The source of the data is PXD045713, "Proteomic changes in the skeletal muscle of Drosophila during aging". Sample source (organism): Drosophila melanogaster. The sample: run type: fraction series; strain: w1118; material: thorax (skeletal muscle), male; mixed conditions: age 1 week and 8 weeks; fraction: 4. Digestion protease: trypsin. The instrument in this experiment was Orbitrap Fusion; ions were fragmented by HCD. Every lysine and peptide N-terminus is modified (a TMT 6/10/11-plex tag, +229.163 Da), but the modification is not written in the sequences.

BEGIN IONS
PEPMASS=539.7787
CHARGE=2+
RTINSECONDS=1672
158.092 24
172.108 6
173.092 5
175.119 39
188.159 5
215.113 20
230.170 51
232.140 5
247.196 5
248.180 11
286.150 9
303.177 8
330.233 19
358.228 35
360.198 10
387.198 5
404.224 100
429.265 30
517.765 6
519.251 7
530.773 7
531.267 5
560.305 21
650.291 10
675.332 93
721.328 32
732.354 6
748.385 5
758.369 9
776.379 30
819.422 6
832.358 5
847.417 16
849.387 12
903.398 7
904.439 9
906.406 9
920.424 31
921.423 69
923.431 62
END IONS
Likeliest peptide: QAMDTAGR
ID confidence: 0.99
Calculated mass: 1077.5440 Da
Precursor mass error: -1.1 ppm
Intensity explained: 71%
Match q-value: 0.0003
Measured neutral mass: 1077.543 Da
Order not shown by the fragments: none
Fragment assignments: y1 at 175.119, y2 at 232.140, y3 at 303.177, y4 at 404.224, y5 at 519.251, y6 at 650.291, y7 at 721.328, b1 at 358.228, b2 at 429.265, b3 at 560.305, b4 at 675.332, b5 at 776.379, b6 at 847.417, b7 at 904.439, y1-NH3 at 158.092, y2-NH3 at 215.113, y3-NH3 at 286.150, y4-NH3 at 387.198, b5-H2O at 758.369, a1 at 330.233, a5 at 748.385, a6 at 819.422, p-H2O²⁺ at 530.773, p-NH3²⁺ at 531.267, internal TA at 173.092, intact tag at 230.170